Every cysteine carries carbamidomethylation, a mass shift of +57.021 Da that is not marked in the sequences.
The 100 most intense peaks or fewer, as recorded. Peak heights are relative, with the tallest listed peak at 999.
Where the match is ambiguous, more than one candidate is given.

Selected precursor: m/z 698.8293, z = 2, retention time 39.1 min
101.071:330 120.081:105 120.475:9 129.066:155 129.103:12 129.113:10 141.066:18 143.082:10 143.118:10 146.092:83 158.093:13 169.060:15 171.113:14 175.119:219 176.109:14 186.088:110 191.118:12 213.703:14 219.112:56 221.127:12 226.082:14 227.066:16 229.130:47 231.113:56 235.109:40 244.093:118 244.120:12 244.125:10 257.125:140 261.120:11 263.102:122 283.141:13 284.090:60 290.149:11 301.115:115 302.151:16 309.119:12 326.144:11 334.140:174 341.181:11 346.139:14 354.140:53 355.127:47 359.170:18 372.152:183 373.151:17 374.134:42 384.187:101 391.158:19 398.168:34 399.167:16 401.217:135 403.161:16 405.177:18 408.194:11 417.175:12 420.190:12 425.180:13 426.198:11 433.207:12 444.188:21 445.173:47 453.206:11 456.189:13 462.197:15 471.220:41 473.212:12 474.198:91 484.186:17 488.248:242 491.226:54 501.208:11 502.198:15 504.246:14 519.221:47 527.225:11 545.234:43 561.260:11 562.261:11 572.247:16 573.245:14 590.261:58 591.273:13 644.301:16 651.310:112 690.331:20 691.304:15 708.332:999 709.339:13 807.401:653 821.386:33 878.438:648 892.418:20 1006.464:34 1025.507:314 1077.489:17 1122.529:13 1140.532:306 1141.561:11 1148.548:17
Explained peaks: 175.119 is y1, 401.217 is y3, 488.248 is y4, 651.310 is y5, 708.332 is y6, 807.401 is y7, 878.438 is y8, 1025.507 is y9, 1140.532 is y10, 129.066 is b2, 257.125 is b3, 372.152 is b4, 519.221 is b5, 590.261 is b6, 158.093 is y1-NH3, 384.187 is y3-NH3, 471.220 is y4-NH3, 691.304 is y6-NH3, 504.246 is y9-H2O²⁺, 1122.529 is y10-H2O, 354.140 is b4-H2O, 355.127 is b4-NH3, 501.208 is b5-H2O, 502.198 is b5-NH3, 572.247 is b6-H2O, 101.071 is a2, 229.130 is a3, 491.226 is a5, 562.261 is a6, 143.118 is internal AV-CO, 171.113 is internal AV, 186.088 is internal GQ, 191.118 is internal FA-CO, 219.112 is internal FA, 235.109 is internal DF-CO, 244.093 is internal QD, 263.102 is internal DF, 301.115 is internal GQD, 334.140 is internal DFA, 405.177 is internal GYSP, 433.207 is internal DFAV, 462.197 is internal QDFA, 120.081 is imm. F, 129.113 is imm. R, 709.339 is y6+i
Rank 1: AGQDFAVGYSPER
Reliability: firm
Close rivals: -
Formula: C61H89N17O21
Precursor error: +1.5 ppm
Share of listed intensity explained: 84%
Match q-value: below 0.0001
Neutral mass: 1395.644 Da

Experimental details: Species of origin: Microbacterium sp. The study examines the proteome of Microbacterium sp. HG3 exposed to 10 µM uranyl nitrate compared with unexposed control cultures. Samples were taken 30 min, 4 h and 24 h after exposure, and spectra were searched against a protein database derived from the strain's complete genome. Sample conditions: strain: HG3. Proteolysis was carried out with trypsin. Instrument used: Q Exactive HF.